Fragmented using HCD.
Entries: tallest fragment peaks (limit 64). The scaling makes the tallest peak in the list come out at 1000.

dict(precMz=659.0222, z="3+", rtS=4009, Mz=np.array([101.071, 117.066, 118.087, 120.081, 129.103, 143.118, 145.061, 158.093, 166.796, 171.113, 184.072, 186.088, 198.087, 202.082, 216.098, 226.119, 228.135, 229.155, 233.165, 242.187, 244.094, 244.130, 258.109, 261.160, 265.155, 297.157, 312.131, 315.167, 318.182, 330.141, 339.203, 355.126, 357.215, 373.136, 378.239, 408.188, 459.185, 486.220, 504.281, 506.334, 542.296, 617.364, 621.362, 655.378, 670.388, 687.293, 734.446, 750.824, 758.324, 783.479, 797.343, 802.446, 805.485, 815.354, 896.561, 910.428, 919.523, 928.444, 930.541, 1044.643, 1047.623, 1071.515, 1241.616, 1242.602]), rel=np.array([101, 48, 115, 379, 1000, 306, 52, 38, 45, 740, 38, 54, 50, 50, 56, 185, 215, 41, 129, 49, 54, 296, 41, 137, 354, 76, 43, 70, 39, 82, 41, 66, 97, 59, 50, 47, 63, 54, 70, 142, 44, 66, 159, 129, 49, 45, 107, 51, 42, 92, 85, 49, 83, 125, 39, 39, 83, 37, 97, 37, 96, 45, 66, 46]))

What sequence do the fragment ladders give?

The precursor sits at m/z 659.0222 with charge 3+, so the neutral mass is 1974.045 Da.

The y ions, taken from the C-terminus, build up from water plus a proton (19.018):
y1 118.087: +99.069 = V
y2 265.155: +147.068 = F
y3 378.239: +113.084 = L/I
y4 506.334: +128.095 = K
y5 621.362: +115.028 = D
y6 734.446: +113.084 = L/I
y7 805.485: +71.039 = A
y8 919.523: +114.038 = N
y9 1047.623: +128.100 = K
Delta (MH+ - last y): 927.43 = residues left unassigned

b series from the N-terminal end, starting value H+ (1.007):
b2 171.113: +170.106 = maybe A + V, or G + L/I; order not shown
b3 228.135: +57.022 = G
b4 315.167: +87.032 = S
b(n) 687.293: +372.126 = residues left unassigned
b(n) 815.354: +128.061 = Q
b(n) 928.444: +113.090 = L/I
b(n) 1241.616: +313.172 = residues left unassigned

Result: [170.106]GS[372.126]QLKNALDKLFV, incomplete where a mass is shown. Mass does not tell L from I, so L stands for either.

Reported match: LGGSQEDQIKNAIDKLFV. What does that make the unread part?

Gap 170.106 -> LG (170.106)
Gap 372.126 -> QED (372.128)
Whole peptide: calculated 1974.042 Da, measured 1974.045.

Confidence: 99%
Fragment assignments: 118.087 y1; 265.155 y2; 378.239 y3; 506.334 y4; 621.362 y5; 734.446 y6; 805.485 y7; 919.523 y8; 1047.623 y9; 171.113 b2; 228.135 b3; 315.167 b4; 687.293 b7; 815.354 b8; 928.444 b9; 1241.616 b12; 297.157 b4-H2O; 797.343 b8-H2O; 910.428 b9-H2O; 143.118 a2; 117.066 int. GS-CO; 145.061 int. GS; 158.093 int. NA-CO; 184.072 int. GGS-H2O; 186.088 int. NA; 198.087 int. SQ-H2O; 202.082 int. GGS; 216.098 int. SQ; 233.165 int. LF-CO; 242.187 int. IK; 244.094 int. DQ; 244.130 int. DK; 258.109 int. QE; 261.160 int. LF; 330.141 int. GGSQ; 355.126 int. QED-H2O; 357.215 int. IDK; 373.136 int. QED; 486.220 int. EDQI; 504.281 int. DKLF; 101.071 Q immonium; 120.081 F immonium